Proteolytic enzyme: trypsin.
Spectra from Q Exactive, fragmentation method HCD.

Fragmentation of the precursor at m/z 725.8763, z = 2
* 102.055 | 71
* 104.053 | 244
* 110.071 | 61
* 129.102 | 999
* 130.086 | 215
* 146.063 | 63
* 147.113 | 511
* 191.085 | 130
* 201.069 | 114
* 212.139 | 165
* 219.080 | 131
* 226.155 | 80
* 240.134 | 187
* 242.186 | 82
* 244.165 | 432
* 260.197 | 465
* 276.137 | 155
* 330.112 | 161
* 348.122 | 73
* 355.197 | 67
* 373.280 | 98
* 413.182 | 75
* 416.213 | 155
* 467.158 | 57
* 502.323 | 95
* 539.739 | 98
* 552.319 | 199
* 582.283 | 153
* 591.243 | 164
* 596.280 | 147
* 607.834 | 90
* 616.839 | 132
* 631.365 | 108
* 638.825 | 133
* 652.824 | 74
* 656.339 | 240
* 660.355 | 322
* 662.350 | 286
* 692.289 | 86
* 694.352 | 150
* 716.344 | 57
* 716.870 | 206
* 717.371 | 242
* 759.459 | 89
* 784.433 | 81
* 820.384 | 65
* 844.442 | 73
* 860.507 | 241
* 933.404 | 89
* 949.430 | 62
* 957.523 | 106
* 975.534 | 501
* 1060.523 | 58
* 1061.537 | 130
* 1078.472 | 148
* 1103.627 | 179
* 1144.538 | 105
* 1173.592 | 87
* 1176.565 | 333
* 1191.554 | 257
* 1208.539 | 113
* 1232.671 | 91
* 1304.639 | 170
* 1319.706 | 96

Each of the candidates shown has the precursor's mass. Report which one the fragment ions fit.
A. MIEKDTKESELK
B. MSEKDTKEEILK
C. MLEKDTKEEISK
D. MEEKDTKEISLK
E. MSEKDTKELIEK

Select B (MSEKDTKEEILK).

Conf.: near certain
Assignments: 129.102 = y1-H2O+ | 147.113 = y1+ | 975.534 = y8+ | 260.197 = y2+ | 660.355 = y11++ | 1191.554 = b10+ | 104.053 = M immonium | 717.371 = precursor-H2O++ 13C | 860.507 = y7+ | 130.086 = y1-NH3+ | 716.870 = precursor-H2O++ | 552.319 = y9++ | 1103.627 = y9+ | 1304.639 = b11+ | 591.243 = b5+ | 330.112 = b3-H2O+ | 1078.472 = b9+ | 596.280 = b10++ | 616.839 = y10++ | 219.080 = b2+ | 191.085 = a2+ | 201.069 = b2-H2O+ | 631.365 = y5+ | 957.523 = y8-H2O+ | 373.280 = y3+ | 539.739 = b9++ | 1319.706 = y11+ | 502.323 = y4+ | 1232.671 = y10+ | 607.834 = y10-H2O++ | 759.459 = y6+ | 692.289 = b6+ | 242.186 = y2-H2O+ | 652.824 = b11++ | 348.122 = b3+ | 102.055 = E immonium | 820.384 = b7+ | 949.430 = b8+